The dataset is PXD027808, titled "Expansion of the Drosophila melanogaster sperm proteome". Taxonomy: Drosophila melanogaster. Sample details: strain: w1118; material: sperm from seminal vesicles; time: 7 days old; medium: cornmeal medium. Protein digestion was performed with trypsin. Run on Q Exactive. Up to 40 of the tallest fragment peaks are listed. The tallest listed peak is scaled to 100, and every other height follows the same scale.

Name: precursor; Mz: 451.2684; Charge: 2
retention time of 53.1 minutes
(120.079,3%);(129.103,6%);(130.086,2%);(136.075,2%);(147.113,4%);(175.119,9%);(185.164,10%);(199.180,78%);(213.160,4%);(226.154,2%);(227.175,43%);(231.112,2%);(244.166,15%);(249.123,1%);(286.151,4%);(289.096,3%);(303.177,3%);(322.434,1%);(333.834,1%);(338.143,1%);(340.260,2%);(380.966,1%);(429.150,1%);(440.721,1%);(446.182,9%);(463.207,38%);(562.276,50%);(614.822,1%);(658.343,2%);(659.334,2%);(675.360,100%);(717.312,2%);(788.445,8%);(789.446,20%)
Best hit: LLLVC(+57.02)QR
Estimated confidence: firm, 99%
Mods: carbamidomethylation on C5; Molecular formula: C39H72N12O10S; Monoisotopic mass: 900.5215 Da; Bonds covered: 6 of 6; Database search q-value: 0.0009; Measured neutral mass: 900.522 Da
Fragment annotation: y1 at 175.119; int LV-CO at 185.164; a2 at 199.180; int LV at 213.160; b2 at 227.175; y2-NH3 at 286.151; int C(+57.02)Q at 289.096; y2 at 303.177; b3 at 340.260; y3-NH3 at 446.182; y3 at 463.207; y4 at 562.276; y5 at 675.360; y6 at 788.445